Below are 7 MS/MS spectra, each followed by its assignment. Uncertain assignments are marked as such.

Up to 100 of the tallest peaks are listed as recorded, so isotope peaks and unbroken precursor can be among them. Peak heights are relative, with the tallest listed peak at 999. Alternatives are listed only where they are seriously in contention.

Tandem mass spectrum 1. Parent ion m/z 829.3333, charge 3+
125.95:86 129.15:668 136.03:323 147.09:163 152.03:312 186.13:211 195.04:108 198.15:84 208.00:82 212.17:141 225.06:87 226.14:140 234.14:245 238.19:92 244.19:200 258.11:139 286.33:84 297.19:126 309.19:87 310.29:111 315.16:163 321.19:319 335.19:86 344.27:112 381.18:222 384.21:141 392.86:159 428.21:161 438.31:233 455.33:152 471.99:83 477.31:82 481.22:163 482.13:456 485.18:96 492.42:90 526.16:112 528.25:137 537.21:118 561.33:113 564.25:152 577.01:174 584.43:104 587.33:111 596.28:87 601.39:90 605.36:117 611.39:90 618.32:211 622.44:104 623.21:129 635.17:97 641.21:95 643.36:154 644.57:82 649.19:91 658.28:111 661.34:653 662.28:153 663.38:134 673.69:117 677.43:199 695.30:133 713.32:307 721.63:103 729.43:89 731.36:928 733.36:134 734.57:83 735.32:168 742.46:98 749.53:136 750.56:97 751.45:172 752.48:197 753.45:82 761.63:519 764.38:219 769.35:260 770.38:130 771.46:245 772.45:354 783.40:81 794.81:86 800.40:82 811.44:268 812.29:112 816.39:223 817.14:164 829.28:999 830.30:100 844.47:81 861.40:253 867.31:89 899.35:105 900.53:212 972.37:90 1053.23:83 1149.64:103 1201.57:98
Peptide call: GKES[Phospho]QEQPVSDS[Phospho]HQQPNESSK
Probability correct: 0.70
Alternatives: GKES[Phospho]QEQPVS[Phospho]DSHQQPNESSK (confidence 0.15); GKESQEQPVS[Phospho]DS[Phospho]HQQPNESSK (confidence 0.10)
Same sequence; the site is what is uncertain.
From protein: SPARC-like protein 1 (Sparcl1, P70663); Position in protein: 152-172
Annotation (first sequence): y1 = 147.09 | y2 = 234.14 | y3 = 321.19 | y5 = 564.25 | y6 = 661.34 | y10²⁺ = 611.39 | b2 = 186.13 | b3 = 315.16 | b4 = 482.13 | b7 = 867.31 | y1-H2O = 129.15 | y6-H2O = 643.36 | y13-H3PO4²⁺ = 713.32 | b3-H2O = 297.19 | b4-H3PO4 = 384.21 | b7-H3PO4 = 769.35 | b11-H3PO4²⁺ = 584.43 | b14-H3PO4²⁺ = 800.40 | y13²⁺ or y14-H3PO4²⁺ = 761.63 | y6 M+1 = 662.28 | b7-H3PO4 M+1 = 770.38

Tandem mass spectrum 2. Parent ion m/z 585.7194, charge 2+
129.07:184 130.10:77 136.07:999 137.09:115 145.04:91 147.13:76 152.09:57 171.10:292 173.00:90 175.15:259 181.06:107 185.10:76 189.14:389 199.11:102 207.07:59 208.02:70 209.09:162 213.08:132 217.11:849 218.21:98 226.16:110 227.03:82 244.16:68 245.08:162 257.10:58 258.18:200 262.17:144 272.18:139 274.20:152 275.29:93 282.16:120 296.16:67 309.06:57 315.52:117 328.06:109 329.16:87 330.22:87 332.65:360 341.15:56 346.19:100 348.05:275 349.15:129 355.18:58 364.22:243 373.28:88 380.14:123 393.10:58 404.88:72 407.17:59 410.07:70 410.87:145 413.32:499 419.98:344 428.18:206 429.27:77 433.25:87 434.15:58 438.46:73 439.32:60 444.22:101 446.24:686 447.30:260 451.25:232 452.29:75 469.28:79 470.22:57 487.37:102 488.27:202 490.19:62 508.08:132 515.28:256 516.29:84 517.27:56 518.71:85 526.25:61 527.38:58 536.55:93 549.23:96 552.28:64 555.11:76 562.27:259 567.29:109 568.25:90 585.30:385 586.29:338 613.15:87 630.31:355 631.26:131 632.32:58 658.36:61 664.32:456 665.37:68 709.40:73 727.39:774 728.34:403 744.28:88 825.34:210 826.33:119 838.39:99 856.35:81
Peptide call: TDEPDS[Phospho]PSSR
Probability correct: 0.98
Alternatives: n/a
From protein: Dixin (Dixdc1, Q80Y83); Position in protein: 282-291
Annotation: y1 = 175.15 | y2 = 262.17 | y4 = 446.24 | y5 = 613.15 | y7 = 825.34 | y7²⁺ = 413.32 | b2 = 217.11 | b3 = 346.19 | y2-H2O = 244.16 | y5-H3PO4 = 515.28 | y6-H3PO4 = 630.31 | y7-H3PO4 = 727.39 | y8-H3PO4 = 856.35 | b2-H2O = 199.11 | b3-H2O = 328.06 | a2 = 189.14 | y4 M+1 = 447.30 | y5-H3PO4 M+1 = 516.29 | y6-H3PO4 M+1 = 631.26 | y7 M+1 = 826.33

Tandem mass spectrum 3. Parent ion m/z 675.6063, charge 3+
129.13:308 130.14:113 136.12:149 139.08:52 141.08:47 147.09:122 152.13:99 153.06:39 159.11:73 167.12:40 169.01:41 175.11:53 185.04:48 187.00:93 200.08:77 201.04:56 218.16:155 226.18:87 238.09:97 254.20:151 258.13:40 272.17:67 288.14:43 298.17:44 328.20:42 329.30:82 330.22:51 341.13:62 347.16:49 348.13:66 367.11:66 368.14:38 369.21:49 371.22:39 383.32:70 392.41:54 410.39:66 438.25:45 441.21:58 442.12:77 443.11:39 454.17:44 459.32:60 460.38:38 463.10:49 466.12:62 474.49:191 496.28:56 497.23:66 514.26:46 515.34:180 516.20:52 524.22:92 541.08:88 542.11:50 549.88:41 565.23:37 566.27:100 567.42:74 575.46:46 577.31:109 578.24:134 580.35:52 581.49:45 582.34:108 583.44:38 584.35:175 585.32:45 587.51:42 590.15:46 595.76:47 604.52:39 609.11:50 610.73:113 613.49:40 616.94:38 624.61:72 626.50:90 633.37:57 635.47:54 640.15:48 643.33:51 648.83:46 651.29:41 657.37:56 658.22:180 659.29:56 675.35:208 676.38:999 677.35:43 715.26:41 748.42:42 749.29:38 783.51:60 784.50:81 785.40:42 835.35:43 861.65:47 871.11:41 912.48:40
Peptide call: S[Phospho]PSEAKS[Phospho]PAEAKS[Phospho]PAEAK
Probability correct: 0.65
Alternatives: SPS[Phospho]EAKS[Phospho]PAEAKS[Phospho]PAEAK (confidence 0.30)
Same sequence; the site is what is uncertain.
From protein: Neurofilament heavy polypeptide (Nefh, P19246)
Annotation (first sequence): y1 = 147.09 | y2 = 218.16 | y3 = 347.16 | y5 = 515.34 | y1-H2O = 129.13 | y6-H3PO4 = 584.35 | y8-H3PO4 = 783.51 | b2-H3PO4 = 167.12 | b3-H3PO4 = 254.20 | b5-H3PO4 = 454.17 | b6-H3PO4 = 582.34 | y11-H3PO4²⁺ or y10²⁺ = 541.08 | y5 M+1 = 516.20 | b6-H3PO4 M+1 = 583.44 | y6-H3PO4 M+1 = 585.32

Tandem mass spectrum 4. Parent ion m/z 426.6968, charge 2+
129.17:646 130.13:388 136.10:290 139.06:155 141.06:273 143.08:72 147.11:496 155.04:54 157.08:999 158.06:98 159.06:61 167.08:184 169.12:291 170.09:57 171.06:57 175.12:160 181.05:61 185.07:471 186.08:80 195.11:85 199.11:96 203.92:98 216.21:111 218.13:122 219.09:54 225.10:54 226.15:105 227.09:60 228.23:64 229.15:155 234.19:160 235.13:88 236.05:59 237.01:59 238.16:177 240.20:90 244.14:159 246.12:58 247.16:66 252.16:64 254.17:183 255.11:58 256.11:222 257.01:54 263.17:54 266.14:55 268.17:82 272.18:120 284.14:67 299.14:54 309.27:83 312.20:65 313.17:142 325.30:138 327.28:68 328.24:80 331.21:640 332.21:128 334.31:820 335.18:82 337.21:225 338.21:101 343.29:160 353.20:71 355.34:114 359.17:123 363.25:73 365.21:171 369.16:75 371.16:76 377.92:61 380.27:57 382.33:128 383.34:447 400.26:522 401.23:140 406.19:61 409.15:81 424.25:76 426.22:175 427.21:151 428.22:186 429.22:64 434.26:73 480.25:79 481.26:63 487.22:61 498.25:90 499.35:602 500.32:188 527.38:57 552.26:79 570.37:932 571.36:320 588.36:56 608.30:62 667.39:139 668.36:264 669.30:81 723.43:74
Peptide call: SPAVS[Phospho]PSK
Probability correct: 0.99
Alternatives: n/a
From protein: Beta-adducin (Add2, Q9QYB8); Position in protein: 614-621
Annotation: y1 = 147.11 | y2 = 234.19 | y3 = 331.21 | y4 = 498.25 | y6 = 668.36 | y7²⁺ = 383.34 | b2 = 185.07 | b3 = 256.11 | y1-H2O = 129.17 | y3-H2O = 313.17 | y4-H3PO4 = 400.26 | y4-H2O = 480.25 | y5-H3PO4 = 499.35 | y6-H3PO4 = 570.37 | y7-H3PO4 = 667.39 | y7-H3PO4²⁺ = 334.31 | b2-H2O = 167.08 | b3-H2O = 238.16 | b4-H2O = 337.21 | b5-H3PO4 = 424.25 | b7-H3PO4 = 608.30 | a2 = 157.08 | y4-H3PO4 M+1 = 401.23 | y5-H3PO4 M+1 = 500.32 | y6-H3PO4 M+1 = 571.36 | y6 M+1 = 669.30

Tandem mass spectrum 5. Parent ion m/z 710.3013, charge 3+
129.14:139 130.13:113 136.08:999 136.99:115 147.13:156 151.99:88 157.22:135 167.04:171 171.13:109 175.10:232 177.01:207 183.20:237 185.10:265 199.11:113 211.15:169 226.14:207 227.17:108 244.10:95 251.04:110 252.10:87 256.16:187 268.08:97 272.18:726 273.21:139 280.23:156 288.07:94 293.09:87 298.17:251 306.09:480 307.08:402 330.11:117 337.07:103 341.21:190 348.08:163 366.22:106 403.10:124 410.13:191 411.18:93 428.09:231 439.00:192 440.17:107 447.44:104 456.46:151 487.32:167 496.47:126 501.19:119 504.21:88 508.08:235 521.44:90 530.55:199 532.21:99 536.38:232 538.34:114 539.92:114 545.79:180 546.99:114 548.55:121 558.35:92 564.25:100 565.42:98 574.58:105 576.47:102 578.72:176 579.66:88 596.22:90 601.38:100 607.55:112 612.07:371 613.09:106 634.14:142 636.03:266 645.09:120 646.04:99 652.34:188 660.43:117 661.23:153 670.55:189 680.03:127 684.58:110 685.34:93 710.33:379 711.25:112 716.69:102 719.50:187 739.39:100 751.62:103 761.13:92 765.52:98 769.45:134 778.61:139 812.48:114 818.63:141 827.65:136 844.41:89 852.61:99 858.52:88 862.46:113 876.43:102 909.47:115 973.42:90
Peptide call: LPS[Phospho]PTSPLSPHS[Phospho]NKSS[Phospho]PR
Probability correct: 0.50
Alternatives: LPSPTS[Phospho]PLSPHS[Phospho]NKSS[Phospho]PR (confidence 0.20); LPS[Phospho]PTSPLSPHSNKS[Phospho]S[Phospho]PR (confidence 0.10)
Same sequence; the site is what is uncertain.
Annotation (first sequence): y1 = 175.10 | y2 = 272.18 | y15²⁺ = 876.43 | b2 = 211.15 | y3-H3PO4 = 341.21

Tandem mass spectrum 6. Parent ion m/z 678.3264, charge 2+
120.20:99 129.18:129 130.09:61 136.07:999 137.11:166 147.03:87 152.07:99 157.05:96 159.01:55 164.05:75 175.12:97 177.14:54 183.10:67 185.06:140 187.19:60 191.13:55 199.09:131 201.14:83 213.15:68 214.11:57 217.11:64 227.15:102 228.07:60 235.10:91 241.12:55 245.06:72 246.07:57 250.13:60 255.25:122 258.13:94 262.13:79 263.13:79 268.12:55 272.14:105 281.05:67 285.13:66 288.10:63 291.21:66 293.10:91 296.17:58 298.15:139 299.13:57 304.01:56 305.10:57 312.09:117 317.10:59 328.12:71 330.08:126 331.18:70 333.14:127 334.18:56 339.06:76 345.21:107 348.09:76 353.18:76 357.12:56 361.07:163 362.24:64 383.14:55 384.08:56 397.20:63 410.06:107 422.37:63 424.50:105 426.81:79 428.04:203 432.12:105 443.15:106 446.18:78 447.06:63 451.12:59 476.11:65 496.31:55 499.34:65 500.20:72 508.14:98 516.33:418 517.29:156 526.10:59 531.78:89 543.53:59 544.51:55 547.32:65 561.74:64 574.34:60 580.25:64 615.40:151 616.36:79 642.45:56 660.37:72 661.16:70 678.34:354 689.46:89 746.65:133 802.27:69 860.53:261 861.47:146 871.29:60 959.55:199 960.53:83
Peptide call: no confident match

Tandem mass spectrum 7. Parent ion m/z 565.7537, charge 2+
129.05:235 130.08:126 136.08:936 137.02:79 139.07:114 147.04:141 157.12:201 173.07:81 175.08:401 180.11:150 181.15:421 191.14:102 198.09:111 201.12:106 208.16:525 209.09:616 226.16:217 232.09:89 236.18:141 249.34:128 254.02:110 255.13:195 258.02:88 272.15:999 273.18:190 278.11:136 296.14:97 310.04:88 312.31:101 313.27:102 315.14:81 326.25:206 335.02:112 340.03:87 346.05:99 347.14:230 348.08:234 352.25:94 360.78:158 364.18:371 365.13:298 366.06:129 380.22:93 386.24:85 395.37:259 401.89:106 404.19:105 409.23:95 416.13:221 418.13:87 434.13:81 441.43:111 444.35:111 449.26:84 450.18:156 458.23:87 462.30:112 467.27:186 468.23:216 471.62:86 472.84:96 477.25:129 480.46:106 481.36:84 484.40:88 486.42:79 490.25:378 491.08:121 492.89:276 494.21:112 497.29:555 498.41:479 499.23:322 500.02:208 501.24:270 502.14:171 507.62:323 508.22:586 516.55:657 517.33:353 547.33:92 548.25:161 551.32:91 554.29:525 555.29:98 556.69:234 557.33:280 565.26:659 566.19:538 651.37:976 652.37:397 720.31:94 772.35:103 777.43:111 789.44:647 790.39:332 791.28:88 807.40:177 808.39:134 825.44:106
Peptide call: QPSS[Phospho]PGPQPR
Probability correct: 0.98
Alternatives: n/a
From protein: Alpha-1-syntrophin (Snta1, Q61234); Position in protein: 192-201
Annotation: y1 = 175.08 | y2 = 272.15 | y4 = 497.29 | y5 = 554.29 | y6 = 651.37 | b2 = 226.16 | y1-H2O = 157.12 | y2-NH3 = 255.13 | y7-H3PO4 = 720.31 | y8-H3PO4 = 807.40 | b2-H2O = 208.16 | b2-NH3 = 209.09 | b3-NH3 = 296.14 | a2 = 198.09 | precursor-H3PO4²⁺ = 516.55 | precursor-H2O²⁺ = 556.69 | y5 M+1 = 555.29 | y6 M+1 = 652.37

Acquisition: Species sampled: Mus musculus. Data were collected on Orbitrap Fusion Lumos. MS2 resolution: low (0.5 m/z tolerance).